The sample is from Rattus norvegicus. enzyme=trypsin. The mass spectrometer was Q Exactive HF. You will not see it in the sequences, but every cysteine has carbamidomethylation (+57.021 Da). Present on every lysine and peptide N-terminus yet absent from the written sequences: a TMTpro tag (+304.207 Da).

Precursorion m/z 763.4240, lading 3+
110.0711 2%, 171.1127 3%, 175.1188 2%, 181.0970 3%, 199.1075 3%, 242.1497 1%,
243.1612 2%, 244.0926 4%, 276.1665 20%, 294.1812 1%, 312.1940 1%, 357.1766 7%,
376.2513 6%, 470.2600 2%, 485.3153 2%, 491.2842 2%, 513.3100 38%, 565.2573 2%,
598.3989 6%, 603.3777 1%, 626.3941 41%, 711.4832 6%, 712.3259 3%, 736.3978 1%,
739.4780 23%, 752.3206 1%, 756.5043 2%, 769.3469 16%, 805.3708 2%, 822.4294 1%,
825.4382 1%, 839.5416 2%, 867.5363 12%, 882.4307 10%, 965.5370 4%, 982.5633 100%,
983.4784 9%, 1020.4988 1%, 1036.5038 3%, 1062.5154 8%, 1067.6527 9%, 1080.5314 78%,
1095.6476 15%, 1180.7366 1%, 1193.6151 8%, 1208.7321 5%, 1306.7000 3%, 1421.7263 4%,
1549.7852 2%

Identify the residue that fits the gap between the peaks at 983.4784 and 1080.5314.
The gap equals 97.0530 and corresponds to proline (P), which has a residue mass of 97.0528.

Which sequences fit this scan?
AHLIQDLLPTLGFSSDTR
ID confidence: 0.99

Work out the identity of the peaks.
b6 = 982.5633 | y10 = 1080.5314 | b3 = 626.3941 | b2 = 513.3100 | b4 = 739.4780 | y2 = 276.1665 | y7 = 769.3469 | b7 = 1095.6476 | b5 = 867.5363 | y8 = 882.4307 | a7 = 1067.6527 | y9 = 983.4784 | y11 = 1193.6151 | y10-H2O = 1062.5154 | int IQD = 357.1766 | a4 = 711.4832 | a3 = 598.3989 | b1 = 376.2513 | b8 = 1208.7321 | int QD = 244.0926 | b6-NH3 = 965.5370 | y13 = 1421.7263 | y12 = 1306.7000 | int LG = 171.1127 | y6 = 712.3259 | int PT-H2O = 181.0970 | int PT = 199.1075 | y14 = 1549.7852 | y5 = 565.2573 | y1 = 175.1188 | a2 = 485.3153 | immonium H = 110.0711 | a5 = 839.5416 | int LIQD = 470.2600 | int LPT-H2O = 294.1812 | int LPT = 312.1940 | int IQ = 242.1497 | a8 = 1180.7366 | y7-NH3 = 752.3206

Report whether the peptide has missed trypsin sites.
Missed sites: 0.

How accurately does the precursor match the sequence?
m/z calculated: 763.4238. Resulting error: +0.2 ppm.

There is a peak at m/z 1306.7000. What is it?
The annotation at m/z 1306.7000 is y12, which stands for the last 12 residues (LLPTLGFSSDTR), charge 1+.

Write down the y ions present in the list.
y1, y2, y5, y6, y7, y8, y9, y10, y11, y12, y13 and y14.